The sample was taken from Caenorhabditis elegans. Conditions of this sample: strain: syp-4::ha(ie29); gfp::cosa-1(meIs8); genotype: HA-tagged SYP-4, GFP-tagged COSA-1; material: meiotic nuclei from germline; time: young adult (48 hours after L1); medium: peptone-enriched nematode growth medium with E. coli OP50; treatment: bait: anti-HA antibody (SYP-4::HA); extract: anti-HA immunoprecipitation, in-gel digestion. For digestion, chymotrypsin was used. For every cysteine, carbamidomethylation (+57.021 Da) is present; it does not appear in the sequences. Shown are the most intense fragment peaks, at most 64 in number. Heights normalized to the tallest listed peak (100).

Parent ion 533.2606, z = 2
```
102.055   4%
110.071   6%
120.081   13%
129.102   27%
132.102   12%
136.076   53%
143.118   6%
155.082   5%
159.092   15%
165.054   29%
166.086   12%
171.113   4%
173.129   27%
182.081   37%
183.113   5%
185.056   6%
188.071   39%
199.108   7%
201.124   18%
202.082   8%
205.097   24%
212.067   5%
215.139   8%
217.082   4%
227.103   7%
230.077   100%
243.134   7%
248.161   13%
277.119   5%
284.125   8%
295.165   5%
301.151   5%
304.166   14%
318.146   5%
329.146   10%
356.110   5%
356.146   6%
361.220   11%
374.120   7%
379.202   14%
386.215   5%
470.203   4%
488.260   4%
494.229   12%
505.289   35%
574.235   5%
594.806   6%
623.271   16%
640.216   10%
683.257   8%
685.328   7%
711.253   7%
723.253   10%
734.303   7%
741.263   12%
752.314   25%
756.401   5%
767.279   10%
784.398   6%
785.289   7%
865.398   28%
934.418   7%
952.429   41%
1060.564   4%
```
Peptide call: ISLEEDMTK - almost certain, 99%
Elemental formula: C44H76N10O18S
Theoretical neutral mass: 1064.5060 Da
Share of listed intensity explained: 29%
Bond coverage: 7 of 8
Peptide ends: one end was not made by the enzyme
Peak annotations: 102.055 = Imm-E, 129.102 = y1-H2O, 173.129 = a2, 183.113 = b2-H2O, 201.124 = b2, 248.161 = y2, 356.110 = internal EED-H2O, 374.120 = internal EED, 379.202 = y3, 494.229 = y4, 623.271 = y5, 734.303 = y6-H2O, 752.314 = y6, 865.398 = y7, 934.418 = y8-H2O, 952.429 = y8